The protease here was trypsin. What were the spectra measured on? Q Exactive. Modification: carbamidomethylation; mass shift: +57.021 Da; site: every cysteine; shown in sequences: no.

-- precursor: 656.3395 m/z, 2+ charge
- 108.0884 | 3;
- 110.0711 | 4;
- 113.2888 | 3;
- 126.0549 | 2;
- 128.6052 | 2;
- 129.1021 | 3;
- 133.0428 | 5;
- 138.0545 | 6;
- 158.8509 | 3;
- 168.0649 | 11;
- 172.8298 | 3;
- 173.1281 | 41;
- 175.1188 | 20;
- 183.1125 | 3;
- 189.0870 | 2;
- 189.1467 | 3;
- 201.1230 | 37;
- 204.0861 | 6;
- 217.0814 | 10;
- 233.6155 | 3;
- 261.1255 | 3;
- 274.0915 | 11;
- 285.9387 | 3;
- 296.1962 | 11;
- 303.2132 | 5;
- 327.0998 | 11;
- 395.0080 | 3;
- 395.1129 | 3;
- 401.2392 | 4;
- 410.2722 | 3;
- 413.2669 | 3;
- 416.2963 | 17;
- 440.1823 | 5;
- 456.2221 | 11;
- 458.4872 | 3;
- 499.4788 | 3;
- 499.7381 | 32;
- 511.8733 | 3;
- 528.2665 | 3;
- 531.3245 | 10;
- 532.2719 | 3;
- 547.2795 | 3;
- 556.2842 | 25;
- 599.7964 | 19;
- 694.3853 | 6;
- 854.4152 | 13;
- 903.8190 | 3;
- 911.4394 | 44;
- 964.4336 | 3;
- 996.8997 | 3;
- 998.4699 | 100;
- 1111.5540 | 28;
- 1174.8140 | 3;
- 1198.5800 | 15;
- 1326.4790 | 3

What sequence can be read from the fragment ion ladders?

Precursor: m/z 656.3395; charge: 2+; neutral mass: 1310.664 Da.

With water plus a proton (19.018) as the starting point, the y ladder from the C-terminus reads:
y1 175.1188: +156.1010 = R
y2 303.2132: +128.0944 = K
y3 416.2963: +113.0831 = L/I
y4 531.3245: +115.0282 = D
y5 694.3853: +163.0608 = Y
y6 854.4152: +160.0299 = C(+57.02)
y7 911.4394: +57.0242 = G
y8 998.4699: +87.0305 = S
y9 1111.5540: +113.0841 = L/I
y10 1198.5800: +87.0260 = S
From the last y ion to the intact peptide (MH+): 113.09 = L/I

b series read N-terminus first; origin at a proton (1.007):
b2 201.1230: +200.1157 = perhaps L/I + S, or T + V (order unknown)
b4 401.2392: +200.1162 = perhaps L/I + S, or T + V (order unknown)

Matched to LSISGCYDLKR, 1310.665 Da calc. The masses do not tell L from I, so that choice is not read from the ladders.

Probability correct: 0.99
Annotated peaks:
| m/z | ion |
|---|---|
| 175.1188 | y1 |
| 303.2132 | y2 |
| 416.2963 | y3 |
| 531.3245 | y4 |
| 694.3853 | y5 |
| 854.4152 | y6 |
| 911.4394 | y7 |
| 456.2221 | y7 2+ |
| 998.4699 | y8 |
| 499.7381 | y8 2+ |
| 1111.5540 | y9 |
| 556.2842 | y9 2+ |
| 1198.5800 | y10 |
| 599.7964 | y10 2+ |
| 201.1230 | b2 |
| 401.2392 | b4 |
| 547.2795 | y9-H2O 2+ |
| 183.1125 | b2-H2O |
| 296.1962 | b3-H2O |
| 173.1281 | a2 |
| 133.0428 | immonium C(cam) |